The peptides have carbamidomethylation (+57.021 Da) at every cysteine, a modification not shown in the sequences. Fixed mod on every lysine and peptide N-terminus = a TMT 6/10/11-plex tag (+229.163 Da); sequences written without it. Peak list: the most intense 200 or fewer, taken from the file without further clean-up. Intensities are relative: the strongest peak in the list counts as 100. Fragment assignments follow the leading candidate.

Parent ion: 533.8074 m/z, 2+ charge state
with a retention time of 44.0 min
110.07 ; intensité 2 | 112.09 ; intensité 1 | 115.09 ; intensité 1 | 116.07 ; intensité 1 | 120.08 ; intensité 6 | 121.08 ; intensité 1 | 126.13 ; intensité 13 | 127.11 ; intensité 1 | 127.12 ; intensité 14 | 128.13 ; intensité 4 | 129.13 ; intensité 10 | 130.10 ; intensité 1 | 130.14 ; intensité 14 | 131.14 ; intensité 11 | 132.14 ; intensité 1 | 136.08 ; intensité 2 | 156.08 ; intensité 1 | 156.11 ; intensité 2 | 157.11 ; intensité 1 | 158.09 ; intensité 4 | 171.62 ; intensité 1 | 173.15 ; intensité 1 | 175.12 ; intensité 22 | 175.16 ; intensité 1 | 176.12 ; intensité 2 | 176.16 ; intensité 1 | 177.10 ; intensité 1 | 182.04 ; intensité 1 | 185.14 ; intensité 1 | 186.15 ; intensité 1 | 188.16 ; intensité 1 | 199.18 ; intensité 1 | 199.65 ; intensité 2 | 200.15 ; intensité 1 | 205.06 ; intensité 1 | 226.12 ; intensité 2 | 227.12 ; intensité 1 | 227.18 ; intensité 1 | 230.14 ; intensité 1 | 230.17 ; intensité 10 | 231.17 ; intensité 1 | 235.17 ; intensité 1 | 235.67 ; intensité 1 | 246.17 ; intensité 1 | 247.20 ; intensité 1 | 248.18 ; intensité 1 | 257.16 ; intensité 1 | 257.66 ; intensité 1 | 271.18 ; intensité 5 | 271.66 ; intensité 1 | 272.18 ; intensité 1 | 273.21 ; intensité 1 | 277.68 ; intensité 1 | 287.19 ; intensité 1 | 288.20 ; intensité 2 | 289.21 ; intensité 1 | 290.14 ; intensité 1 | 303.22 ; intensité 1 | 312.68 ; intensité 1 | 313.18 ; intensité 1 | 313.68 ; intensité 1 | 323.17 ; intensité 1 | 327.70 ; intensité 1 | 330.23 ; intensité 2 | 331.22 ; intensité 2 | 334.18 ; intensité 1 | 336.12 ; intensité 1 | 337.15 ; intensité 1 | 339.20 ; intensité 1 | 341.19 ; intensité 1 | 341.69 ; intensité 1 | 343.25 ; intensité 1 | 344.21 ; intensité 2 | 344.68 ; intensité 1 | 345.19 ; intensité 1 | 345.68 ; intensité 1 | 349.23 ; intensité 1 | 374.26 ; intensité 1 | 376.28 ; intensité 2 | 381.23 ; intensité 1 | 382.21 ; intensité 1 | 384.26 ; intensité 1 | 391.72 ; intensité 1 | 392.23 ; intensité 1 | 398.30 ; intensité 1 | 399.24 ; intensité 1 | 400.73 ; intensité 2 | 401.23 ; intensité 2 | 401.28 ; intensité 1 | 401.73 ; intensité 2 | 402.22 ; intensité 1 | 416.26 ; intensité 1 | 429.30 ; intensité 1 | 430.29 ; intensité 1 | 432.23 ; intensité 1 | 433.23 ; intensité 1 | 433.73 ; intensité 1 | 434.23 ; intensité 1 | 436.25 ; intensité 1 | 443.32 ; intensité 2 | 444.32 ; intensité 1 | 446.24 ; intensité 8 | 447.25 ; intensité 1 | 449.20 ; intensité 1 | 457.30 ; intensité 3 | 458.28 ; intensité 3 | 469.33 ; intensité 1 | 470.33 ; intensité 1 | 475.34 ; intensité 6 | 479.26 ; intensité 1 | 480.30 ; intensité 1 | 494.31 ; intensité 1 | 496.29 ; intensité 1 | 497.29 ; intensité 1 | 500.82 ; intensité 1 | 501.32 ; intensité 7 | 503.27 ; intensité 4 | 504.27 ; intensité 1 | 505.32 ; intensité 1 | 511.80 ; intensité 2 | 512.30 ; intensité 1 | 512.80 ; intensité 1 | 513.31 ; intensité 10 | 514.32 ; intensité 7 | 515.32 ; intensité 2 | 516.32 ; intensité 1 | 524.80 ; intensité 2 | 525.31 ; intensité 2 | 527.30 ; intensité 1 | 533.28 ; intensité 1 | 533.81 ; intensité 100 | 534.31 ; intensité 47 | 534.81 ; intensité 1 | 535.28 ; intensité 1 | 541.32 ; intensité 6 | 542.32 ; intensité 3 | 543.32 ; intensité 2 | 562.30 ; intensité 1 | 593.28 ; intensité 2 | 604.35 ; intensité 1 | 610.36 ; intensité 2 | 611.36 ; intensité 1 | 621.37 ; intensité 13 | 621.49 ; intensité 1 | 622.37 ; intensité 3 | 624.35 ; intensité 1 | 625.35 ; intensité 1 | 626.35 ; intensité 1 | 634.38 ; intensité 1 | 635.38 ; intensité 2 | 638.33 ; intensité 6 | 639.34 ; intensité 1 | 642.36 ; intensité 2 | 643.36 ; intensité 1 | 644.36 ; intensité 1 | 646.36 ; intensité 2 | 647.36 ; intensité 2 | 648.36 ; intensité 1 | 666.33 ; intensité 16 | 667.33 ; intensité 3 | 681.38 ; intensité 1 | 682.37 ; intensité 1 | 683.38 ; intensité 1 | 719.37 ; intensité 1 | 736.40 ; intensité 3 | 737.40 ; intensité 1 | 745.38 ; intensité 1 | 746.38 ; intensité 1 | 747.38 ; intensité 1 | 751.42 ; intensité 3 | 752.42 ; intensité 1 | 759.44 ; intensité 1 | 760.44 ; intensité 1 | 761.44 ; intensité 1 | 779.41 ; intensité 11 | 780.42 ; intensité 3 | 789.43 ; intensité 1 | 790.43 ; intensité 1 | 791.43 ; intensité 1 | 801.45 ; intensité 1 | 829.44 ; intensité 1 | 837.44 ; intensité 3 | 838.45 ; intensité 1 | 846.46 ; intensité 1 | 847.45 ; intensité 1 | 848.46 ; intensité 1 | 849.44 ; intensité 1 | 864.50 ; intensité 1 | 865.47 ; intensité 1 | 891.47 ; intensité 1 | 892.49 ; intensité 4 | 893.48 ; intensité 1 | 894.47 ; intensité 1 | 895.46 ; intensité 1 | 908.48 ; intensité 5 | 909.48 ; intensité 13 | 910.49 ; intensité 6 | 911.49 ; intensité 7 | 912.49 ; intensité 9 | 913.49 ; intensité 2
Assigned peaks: 533.81 prec++, 534.31 prec++ isotope, 175.12 y1, 666.33 b4, 127.12 reporter ion, 130.14 reporter ion, 621.37 y5, 126.13 reporter ion, 779.41 b5, 131.14 reporter ion, 230.17 cleaved tag, 129.13 reporter ion, 446.24 b2, 638.33 a4, 271.18 y2-NH3, 503.27 b3, 158.09 y1-NH3, 128.13 reporter ion, 751.42 a5, 780.42 b5 isotope, 667.33 b4 isotope, 622.37 y5 isotope, 736.40 y6, 524.80 prec-H2O++, 288.20 y2, 136.08 immonium Y, 176.12 y1 isotope, 331.22 b1, 525.31 prec-H2O++ isotope, 112.09 immonium R-NH3, 639.34 a4 isotope, 336.12 internal DGY, 303.22 a1, 334.18 internal GYL, 384.26 y3-NH3, 447.25 b2 isotope, 719.37 y6-NH3, 231.17 cleaved tag isotope, 752.42 a5 isotope, 157.11 y1-H2O, 737.40 y6 isotope, 289.21 y2 isotope, 504.27 b3 isotope, 534.81 prec++ 2nd isotope, 272.18 y2-NH3 isotope, 449.20 internal DGYL, 132.14 reporter ion isotope
Candidates, best first: {"TDGYLLR": "confident, 98%"}
Modified residues: only the fixed ones
Monoisotopic mass: 1065.6021 Da
Error: -1.8 ppm
Bonds covered: 6 of 6
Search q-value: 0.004
Cleavage: one end was not made by the enzyme
Residues the ladder does not order: none

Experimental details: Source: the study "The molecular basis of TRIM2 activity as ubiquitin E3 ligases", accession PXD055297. The study covers Homo sapiens and Mus musculus. Conditions of this sample: method: TMT isobaric labelling, high pH reversed-phase fractionation, nanoLC-MS/MS DDA; fraction: fraction 10. Digestion of the proteins employed trypsin. The technique used to fragment the peptides was HCD.